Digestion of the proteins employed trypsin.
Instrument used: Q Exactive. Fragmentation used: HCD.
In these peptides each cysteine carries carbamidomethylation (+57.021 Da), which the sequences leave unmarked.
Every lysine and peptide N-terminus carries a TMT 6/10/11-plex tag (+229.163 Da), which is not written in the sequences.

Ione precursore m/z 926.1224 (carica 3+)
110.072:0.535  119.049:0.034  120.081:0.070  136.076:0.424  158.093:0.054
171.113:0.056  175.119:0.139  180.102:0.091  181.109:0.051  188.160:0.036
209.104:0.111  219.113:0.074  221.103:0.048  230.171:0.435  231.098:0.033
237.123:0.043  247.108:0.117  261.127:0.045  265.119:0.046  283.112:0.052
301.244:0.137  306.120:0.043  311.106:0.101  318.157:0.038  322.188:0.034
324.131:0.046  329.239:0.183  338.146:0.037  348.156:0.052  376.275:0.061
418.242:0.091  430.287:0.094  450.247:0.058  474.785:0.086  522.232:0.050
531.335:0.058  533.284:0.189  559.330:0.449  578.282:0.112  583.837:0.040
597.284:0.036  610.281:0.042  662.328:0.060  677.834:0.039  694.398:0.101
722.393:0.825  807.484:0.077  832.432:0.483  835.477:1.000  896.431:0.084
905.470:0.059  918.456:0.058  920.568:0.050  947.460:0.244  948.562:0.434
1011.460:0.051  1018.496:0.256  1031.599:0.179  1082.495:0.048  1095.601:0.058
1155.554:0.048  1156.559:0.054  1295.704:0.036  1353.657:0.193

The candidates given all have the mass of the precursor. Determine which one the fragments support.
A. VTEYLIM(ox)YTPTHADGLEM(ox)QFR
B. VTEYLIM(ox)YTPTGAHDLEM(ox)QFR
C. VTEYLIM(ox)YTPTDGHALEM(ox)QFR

Option A, VTEYLIM(ox)YTPTHADGLEM(ox)QFR.

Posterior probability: 0.99
Interpreted peaks: 110.072 -> imm H, 120.081 -> imm F, 136.076 -> imm Y, 158.093 -> y(1)-NH3, 171.113 -> int. GL, 175.119 -> y(1), 181.109 -> int. HA-CO, 209.104 -> int. HA, 230.171 -> tag ion, 231.098 -> int. TE, 237.123 -> int. YT-CO, 247.108 -> int. YT-H2O, 261.127 -> int. IM(ox), 265.119 -> int. YT, 283.112 -> int. M(ox)Y-CO, 301.244 -> a(1), 311.106 -> int. M(ox)Y, 322.188 -> y(2), 324.131 -> int. HAD, 329.239 -> b(1), 430.287 -> b(2), 450.247 -> y(3), 522.232 -> int. PTHAD, 531.335 -> a(3), 533.284 -> y(4)-CH4SO, 559.330 -> b(3), 578.282 -> y(10)-CH4SO^2, 597.284 -> y(4), 610.281 -> y(10)^2, 662.328 -> y(5)-CH4SO, 694.398 -> a(4), 722.393 -> b(4), 807.484 -> a(5), 832.432 -> y(7)-CH4SO, 835.477 -> b(5), 896.431 -> y(7), 920.568 -> a(6), 947.460 -> y(8)-CH4SO, 948.562 -> b(6), 1011.460 -> y(8), 1018.496 -> y(9)-CH4SO, 1031.599 -> b(7)-CH4SO, 1082.495 -> y(9), 1095.601 -> b(7), 1155.554 -> y(10)-CH4SO, 1156.559 -> y(10)-CH4SO isotope, 1295.704 -> b(9)-CH4SO, 1353.657 -> y(12)-CH4SO